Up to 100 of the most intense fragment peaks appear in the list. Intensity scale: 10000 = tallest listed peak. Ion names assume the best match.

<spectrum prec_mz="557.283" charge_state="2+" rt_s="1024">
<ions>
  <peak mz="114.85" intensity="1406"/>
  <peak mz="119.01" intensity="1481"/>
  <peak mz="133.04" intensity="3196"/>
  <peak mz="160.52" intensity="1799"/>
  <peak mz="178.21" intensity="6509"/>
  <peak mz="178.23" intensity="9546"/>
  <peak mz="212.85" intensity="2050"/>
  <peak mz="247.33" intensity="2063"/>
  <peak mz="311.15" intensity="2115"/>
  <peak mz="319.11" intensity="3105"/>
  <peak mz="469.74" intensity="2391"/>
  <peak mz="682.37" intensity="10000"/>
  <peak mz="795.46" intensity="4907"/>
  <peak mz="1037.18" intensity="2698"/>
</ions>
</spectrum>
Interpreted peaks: 682.37 (y5) | 795.46 (y6) | 319.11 (b3) | 469.74 (y7-NH3(2+)) | 133.04 (imm(C(cam)))
Likeliest peptide: TGC(+57.02)IGAK(+114.04)HR - 90%
Molecular formula: C44H76N18O14S | Monoisotopic mass: 1112.5509 Da | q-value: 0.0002 | Protein match: Large ribosomal subunit protein uL5 (RPL11, P62913) | Location: 148-156 | Taxon: Homo sapiens | Residues whose order the peaks leave open: T1-C3, G5-R9

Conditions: Source organism: Homo sapiens. Experimental condition: strain: HEK293T; material: cells; genotype: mysterin ATPase mutant (K2426A/K2775A) overexpression; extract: K-ε-GG ubiquitin remnant peptide enrichment. Digestion was done with trypsin. Instrument: Orbitrap Fusion Lumos (fragmentation by HCD).